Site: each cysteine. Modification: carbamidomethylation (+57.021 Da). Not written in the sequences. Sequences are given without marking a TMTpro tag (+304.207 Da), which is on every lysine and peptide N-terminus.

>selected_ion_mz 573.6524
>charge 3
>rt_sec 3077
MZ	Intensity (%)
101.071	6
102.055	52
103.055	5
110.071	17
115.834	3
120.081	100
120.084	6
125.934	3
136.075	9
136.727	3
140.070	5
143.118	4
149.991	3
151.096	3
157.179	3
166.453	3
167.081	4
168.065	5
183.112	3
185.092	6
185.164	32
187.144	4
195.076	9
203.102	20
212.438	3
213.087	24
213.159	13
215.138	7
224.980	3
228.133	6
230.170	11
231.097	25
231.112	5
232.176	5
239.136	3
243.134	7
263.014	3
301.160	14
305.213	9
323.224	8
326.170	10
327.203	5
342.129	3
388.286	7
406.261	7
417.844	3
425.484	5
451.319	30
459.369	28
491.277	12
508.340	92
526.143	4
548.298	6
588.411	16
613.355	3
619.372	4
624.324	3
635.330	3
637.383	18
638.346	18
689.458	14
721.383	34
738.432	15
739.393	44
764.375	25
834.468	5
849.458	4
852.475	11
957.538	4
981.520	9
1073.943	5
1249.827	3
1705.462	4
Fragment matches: 451.319 [y1] | 508.340 [y2] | 637.383 [y3] | 738.432 [y4] | 491.277 [b2] | 638.346 [b3] | 739.393 [b4] | 852.475 [b5] | 981.520 [b6] | 619.372 [y3-18] | 849.458 [y5-18] | 721.383 [b4-18] | 834.468 [b5-18] | 187.144 [internal-TI-28] | 203.102 [internal-ET-28] | 213.087 [internal-ET-18] | 215.138 [internal-TI] | 231.097 [internal-ET] | 243.134 [internal-IE] | 102.055 [immonium E] | 120.081 [immonium F] | 305.213 [cleaved tag]
Hits:
1. GEFTIETEGK, 0.99
PTMs: only the fixed ones
Formula: C64[13C]14H125N13[15N]4O25
Precursor mass error: -1.7 ppm
Bond coverage: 8 of 9
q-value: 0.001
Protein match: Glycine--tRNA ligase (GARS1, P41250)
Protein's organism: Homo sapiens
Precursor neutral mass: 1717.935 Da
Stretches of unproven order: G1-E2

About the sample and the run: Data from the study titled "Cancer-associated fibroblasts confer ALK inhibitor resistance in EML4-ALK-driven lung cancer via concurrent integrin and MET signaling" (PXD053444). The material is from Homo sapiens. The proteins had been digested by trypsin. Mass spectrometer Q Exactive, fragmentation HCD.